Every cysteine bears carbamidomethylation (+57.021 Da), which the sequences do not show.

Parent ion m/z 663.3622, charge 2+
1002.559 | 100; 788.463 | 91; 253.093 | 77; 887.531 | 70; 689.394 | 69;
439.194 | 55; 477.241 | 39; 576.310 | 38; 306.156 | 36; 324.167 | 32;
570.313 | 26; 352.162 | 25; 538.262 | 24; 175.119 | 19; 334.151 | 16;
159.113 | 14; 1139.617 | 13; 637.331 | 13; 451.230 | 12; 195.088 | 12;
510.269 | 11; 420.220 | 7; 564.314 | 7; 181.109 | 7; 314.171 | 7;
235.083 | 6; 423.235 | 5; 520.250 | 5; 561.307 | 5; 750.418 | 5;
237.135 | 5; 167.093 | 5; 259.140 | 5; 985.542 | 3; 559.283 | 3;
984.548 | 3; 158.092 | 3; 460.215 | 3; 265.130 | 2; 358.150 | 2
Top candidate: SVHDVVLVGGSTR, near certain, 99%
Modified residues: none; Chemical formula: C56H96N18O19; Calculated monoisotopic mass: 1324.7099 Da; Mass error: -0.0 ppm; Intensity explained: 93%; Order not fixed by the main ion series: S1-V2, G10-T12
Peak annotations: {"y1": 175.12, "y4": 420.22, "y5": 477.24, "y6": 576.31, "y7": 689.39, "y8": 788.46, "y9": 887.53, "y10": 1002.56, "y11": 1139.62, "y11^2": 570.31, "b3": 324.17, "b4": 439.19, "b5": 538.26, "b6": 637.33, "b7": 750.42, "y1-NH3": 158.09, "y2-NH3": 259.14, "y5-NH3": 460.22, "y6-NH3": 559.28, "y10-H2O": 984.55, "y11-H2O^2": 561.31, "b3-H2O": 306.16, "b5-H2O": 520.25, "a2": 159.11, "a5": 510.27, "int. VH": 237.14, "int. HD": 253.09, "int. DVV": 314.17, "int. VHD": 352.16, "int. VHDV": 451.23, "y10-H2O iso1": 985.54}

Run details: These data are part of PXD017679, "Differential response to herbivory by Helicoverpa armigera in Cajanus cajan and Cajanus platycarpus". The specimen is from Cajanus cajan. Digestion: trypsin. Acquisition was done on Q Exactive HF.